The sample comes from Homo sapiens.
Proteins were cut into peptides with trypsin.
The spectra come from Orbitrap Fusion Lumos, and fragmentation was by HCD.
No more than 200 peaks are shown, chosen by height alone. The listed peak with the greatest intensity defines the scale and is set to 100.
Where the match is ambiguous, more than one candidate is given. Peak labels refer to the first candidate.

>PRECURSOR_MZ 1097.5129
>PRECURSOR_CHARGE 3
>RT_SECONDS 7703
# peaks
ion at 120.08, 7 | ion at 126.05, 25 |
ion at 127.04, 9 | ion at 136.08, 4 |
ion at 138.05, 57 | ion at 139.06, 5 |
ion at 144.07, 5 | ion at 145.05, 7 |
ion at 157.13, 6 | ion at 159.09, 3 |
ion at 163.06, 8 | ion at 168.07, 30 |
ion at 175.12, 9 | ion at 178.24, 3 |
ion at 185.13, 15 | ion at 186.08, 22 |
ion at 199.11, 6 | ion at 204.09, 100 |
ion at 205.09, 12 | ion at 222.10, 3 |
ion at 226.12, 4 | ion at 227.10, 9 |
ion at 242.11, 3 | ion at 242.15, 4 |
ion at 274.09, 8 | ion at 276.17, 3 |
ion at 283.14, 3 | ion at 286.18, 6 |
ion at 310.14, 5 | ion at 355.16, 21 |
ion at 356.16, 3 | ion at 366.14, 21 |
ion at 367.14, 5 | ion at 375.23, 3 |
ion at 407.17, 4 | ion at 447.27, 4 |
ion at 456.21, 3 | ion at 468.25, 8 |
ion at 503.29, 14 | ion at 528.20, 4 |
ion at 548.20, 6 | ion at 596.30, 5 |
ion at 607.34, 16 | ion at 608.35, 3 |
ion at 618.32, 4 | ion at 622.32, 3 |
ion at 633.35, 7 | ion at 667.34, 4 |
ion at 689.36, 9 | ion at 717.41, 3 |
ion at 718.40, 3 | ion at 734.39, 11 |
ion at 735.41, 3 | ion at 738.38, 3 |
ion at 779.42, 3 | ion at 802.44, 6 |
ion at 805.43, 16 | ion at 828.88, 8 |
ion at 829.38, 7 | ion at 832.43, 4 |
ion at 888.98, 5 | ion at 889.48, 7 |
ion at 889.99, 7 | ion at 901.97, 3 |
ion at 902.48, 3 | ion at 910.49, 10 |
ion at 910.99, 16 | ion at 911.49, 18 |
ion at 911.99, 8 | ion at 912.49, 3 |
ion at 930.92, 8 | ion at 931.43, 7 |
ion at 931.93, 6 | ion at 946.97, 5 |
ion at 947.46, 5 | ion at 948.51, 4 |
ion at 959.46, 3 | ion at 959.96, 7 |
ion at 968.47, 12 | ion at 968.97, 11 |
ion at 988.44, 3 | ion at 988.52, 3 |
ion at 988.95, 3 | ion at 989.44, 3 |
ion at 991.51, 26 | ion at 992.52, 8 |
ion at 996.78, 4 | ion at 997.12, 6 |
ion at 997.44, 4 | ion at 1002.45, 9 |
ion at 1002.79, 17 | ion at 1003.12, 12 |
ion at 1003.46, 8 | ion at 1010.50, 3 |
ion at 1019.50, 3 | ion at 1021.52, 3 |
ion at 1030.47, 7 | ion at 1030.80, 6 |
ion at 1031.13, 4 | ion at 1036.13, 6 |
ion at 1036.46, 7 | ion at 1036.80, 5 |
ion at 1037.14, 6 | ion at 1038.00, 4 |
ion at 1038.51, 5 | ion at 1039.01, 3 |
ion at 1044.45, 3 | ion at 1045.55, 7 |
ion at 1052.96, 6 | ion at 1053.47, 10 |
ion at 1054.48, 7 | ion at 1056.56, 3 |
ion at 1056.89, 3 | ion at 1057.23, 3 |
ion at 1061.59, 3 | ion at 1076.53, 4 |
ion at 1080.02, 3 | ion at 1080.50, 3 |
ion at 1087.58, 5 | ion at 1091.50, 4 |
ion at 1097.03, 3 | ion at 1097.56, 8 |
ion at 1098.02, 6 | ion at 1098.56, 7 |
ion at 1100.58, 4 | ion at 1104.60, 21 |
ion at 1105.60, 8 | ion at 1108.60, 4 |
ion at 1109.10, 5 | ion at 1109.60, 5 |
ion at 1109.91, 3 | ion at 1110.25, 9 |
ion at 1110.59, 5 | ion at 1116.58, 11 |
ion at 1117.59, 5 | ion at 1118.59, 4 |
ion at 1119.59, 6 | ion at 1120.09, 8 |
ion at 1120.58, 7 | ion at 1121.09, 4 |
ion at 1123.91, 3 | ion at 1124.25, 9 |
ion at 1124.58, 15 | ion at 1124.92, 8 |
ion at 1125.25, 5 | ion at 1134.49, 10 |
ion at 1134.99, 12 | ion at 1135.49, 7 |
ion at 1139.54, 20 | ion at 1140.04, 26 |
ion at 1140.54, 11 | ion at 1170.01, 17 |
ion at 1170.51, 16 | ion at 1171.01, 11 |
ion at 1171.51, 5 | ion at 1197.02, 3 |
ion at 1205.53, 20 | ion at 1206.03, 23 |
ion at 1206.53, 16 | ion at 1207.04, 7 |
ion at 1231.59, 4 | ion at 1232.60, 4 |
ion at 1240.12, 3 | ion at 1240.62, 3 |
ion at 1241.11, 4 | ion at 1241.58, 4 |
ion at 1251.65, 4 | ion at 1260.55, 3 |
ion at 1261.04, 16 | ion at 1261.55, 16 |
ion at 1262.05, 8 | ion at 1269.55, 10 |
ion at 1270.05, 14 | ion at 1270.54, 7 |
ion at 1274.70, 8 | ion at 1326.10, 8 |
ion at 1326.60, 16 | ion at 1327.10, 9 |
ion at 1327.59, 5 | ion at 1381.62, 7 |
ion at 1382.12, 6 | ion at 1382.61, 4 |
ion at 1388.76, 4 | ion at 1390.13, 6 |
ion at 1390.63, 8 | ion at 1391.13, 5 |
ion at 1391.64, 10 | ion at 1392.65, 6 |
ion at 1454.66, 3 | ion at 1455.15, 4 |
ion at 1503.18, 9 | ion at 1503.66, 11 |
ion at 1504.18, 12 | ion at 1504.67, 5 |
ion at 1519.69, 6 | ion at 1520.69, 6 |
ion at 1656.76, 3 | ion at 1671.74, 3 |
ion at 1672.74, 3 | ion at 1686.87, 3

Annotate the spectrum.
y1 at 175.12 | y3 at 375.23 | y4 at 503.29 | y5 at 618.32 | y6 at 689.36 | y7 at 802.44 | y8 at 988.52 | y9 at 1045.55 | y10 at 1116.58 | y12 at 1391.64 | y13 at 1519.69 | y14 at 1656.76 | y14++ at 828.88 | y16++ at 930.92 | y17++ at 988.44 | y18++ at 1052.96 | y19++ at 1134.49 | y20++ at 1170.01 | y21++ at 1205.53 | y22++ at 1269.55 | y23++ at 1326.10 | y24++ at 1390.13 | y25++ at 1454.66 | y26++ at 1503.18 | y26+++ at 1002.45 | y27+++ at 1036.13 | b2 at 185.13 | b3 at 286.18 | b18++ at 1030.47 | y18-NH3++ at 1044.45 | y21-NH3++ at 1197.02 | y22-H2O++ at 1260.55 | y22-NH3++ at 1261.04 | y24-NH3++ at 1381.62 | b6-H2O at 622.32 | b7-H2O at 735.41 | a2 at 157.13 | parent-H2O+++ at 1091.50 | internal PEQ at 355.16 | internal TPEQ at 456.21 | internal PEQL at 468.25 | internal PEQLQ at 596.30 | internal PEQLQA at 667.34 | immonium F at 120.08 | immonium Y at 136.08 | immonium W at 159.09 | internal PEQ iso1 at 356.16 | y14++ iso1 at 829.38 | y16++ iso1 at 931.43 | y16++ iso2 at 931.93 | y17++ iso1 at 988.95 | y17++ iso2 at 989.44 | y26+++ iso1 at 1002.79 | y26+++ iso2 at 1003.12 | y26+++ iso3 at 1003.46 | y27+++ iso1 at 1036.46 | y27+++ iso2 at 1036.80 | y27+++ iso3 at 1037.14 | y10 iso1 at 1117.59 | y10 iso2 at 1118.59 | y19++ iso1 at 1134.99 | y19++ iso2 at 1135.49 | y20++ iso1 at 1170.51 | y20++ iso2 at 1171.01 | y20++ iso3 at 1171.51 | y21++ iso1 at 1206.03 | y21++ iso2 at 1206.53 | y21++ iso3 at 1207.04 | y22-NH3++ iso1 at 1261.55 | y22-NH3++ iso2 at 1262.05 | y22++ iso1 at 1270.05 | y23++ iso1 at 1326.60 | y23++ iso2 at 1327.10 | y23++ iso3 at 1327.59 | y24-NH3++ iso1 at 1382.12 | y24-NH3++ iso2 at 1382.61 | y24++ iso1 at 1390.63 | y24++ iso2 at 1391.13 | y12 iso1 at 1392.65 | y25++ iso1 at 1455.15 | y13 iso1 at 1520.69

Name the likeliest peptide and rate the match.
IATPEQLQAAYEDGFHQC[Carbamidomethyl]DAGWLADQTVR
Match probability: 0.99